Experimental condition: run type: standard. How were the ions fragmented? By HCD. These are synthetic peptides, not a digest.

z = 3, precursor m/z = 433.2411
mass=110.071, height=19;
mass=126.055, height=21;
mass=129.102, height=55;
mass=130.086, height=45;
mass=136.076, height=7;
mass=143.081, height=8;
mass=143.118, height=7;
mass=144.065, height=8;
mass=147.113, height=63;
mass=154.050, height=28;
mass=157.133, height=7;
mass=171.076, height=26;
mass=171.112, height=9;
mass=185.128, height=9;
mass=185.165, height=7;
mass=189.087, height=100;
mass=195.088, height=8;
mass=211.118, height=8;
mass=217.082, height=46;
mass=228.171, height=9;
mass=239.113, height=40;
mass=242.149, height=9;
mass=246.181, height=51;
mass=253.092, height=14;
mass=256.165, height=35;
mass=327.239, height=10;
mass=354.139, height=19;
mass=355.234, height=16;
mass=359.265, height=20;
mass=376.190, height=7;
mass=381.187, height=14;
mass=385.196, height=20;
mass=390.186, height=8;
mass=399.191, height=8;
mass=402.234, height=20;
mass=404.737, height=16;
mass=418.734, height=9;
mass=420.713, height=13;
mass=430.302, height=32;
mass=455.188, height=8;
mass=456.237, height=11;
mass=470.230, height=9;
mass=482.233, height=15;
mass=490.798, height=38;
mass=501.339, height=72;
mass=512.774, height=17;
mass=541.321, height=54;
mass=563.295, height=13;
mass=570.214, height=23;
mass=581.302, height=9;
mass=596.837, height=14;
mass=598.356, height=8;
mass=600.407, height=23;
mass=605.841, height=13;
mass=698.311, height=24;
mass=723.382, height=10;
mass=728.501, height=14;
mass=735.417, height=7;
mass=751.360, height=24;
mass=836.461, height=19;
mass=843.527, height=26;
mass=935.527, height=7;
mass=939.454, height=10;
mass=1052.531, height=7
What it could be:
  SETHDKVAALVK, 99%
Molecular formula: C56H96N16O19 | Calculated mass: 1296.7038 Da | Precursor error: -1.8 ppm | Intensity explained: 76% | Bonds covered: 11 of 11 | Precursor neutral mass: 1296.701 Da | Order not shown by the fragments: none
Fragment assignments: 147.113 = y1; 246.181 = y2; 359.265 = y3; 430.302 = y4; 501.339 = y5; 600.407 = y6; 728.501 = y7; 843.527 = y8; 490.798 = y9++; 541.321 = y10++; 605.841 = y11++; 217.082 = b2; 455.188 = b4; 570.214 = b5; 698.311 = b6; 399.191 = b7++; 939.454 = b9; 470.230 = b9++; 1052.531 = b10; 129.102 = y1-H2O; 130.086 = y1-NH3; 228.171 = y2-H2O; 596.837 = y11-H2O++; 390.186 = b7-H2O++; 189.087 = a2; 143.081 = int. AA; 143.118 = int. VA-CO; 157.133 = int. AL-CO; 171.112 = int. VA; 185.128 = int. AL; 211.118 = int. TH-CO; 239.113 = int. TH; 242.149 = int. VAA; 253.092 = int. HD; 256.165 = int. AAL; 354.139 = int. THD; 355.234 = int. VAAL; 381.187 = int. HDK; 482.233 = int. THDK; 110.071 = H immonium